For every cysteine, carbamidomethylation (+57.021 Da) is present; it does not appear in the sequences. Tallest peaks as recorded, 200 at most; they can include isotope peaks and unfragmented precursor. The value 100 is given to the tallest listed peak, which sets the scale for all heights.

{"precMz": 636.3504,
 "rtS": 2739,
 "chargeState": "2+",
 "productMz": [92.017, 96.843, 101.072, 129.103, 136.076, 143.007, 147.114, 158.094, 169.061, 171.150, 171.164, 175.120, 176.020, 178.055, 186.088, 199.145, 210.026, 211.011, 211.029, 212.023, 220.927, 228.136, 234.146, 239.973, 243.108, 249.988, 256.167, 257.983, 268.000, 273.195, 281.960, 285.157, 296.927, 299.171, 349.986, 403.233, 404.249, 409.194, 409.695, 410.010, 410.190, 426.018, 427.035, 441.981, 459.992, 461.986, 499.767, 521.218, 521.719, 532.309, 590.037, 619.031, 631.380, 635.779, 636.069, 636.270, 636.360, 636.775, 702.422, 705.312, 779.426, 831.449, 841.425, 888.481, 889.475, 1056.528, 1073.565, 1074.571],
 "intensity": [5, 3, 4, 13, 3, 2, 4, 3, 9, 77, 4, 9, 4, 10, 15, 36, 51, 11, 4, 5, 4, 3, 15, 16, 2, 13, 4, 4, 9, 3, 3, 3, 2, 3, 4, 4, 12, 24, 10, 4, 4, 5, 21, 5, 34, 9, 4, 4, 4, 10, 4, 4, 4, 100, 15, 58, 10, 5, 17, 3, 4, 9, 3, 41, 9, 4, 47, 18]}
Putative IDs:
  VVGQGEAVQAVSK - 99%
PTMs: none; Chemical formula: C54H94N16O19; Intensity explained: 40%; Backbone bonds with an ion: 10 of 12; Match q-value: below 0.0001; Precursor neutral mass: 1270.686 Da
Fragment assignments:
147.114	y1
234.146	y2
404.249	y4
532.309	y5
631.380	y6
702.422	y7
831.449	y8
888.481	y9
1073.565	y11
199.145	b2
256.167	b3
129.103	y1-H2O
499.767	y10-H2O^2+
1056.528	y11-NH3
171.150	a2
158.094	int. GQ-CO
186.088	int. GQ
228.136	int. VQ
243.108	int. GQG
285.157	int. VGQ
299.171	int. AVQ
101.072	Imm-Q
1074.571	y11 iso1

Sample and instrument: Protein cleavage by trypsin. The instrument was Q Exactive.